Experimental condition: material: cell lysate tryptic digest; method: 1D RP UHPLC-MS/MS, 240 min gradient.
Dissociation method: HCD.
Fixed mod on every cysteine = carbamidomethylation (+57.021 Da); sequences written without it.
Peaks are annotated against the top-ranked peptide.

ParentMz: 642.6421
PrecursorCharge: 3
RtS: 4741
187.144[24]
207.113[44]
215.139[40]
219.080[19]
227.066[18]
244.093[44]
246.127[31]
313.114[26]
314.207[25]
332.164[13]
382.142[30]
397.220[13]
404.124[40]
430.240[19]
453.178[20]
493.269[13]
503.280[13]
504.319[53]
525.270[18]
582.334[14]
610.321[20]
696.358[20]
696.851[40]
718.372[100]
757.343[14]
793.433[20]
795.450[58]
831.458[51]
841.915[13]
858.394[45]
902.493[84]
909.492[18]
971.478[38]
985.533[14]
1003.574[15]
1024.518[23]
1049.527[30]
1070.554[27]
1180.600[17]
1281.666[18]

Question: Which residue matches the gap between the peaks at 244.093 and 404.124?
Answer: Gap of 160.031 observed, consistent with residue mass 160.031 for cysteine (C) with carbamidomethylation.

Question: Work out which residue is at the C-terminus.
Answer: K, that is, lysine.

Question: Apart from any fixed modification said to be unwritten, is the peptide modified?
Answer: No, there is none to report.

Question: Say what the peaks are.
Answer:
y4: 504.319
y7: 795.450
y8: 909.492
y9: 1024.518
y11: 1180.600
y12: 1281.666
y15^2+: 841.915
b2: 244.093
b3: 404.124
y13-H2O^2+: 696.358
y13-NH3^2+: 696.851
b2-NH3: 227.066

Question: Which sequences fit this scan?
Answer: DQCIQTGVDNPGHPFIK, probability 99%

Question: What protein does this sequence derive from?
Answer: Creatine kinase S-type, mitochondrial (CKMT2, P17540), residues 88 to 104 (other genes whose proteins hold it: 1).

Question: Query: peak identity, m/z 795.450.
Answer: Peak m/z 795.450 -> y7: the last 7 residues (PGHPFIK), charge 1+.

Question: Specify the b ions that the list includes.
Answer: b2 and b3.

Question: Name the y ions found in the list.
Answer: y4, y7, y8, y9, y11, y12 and y15.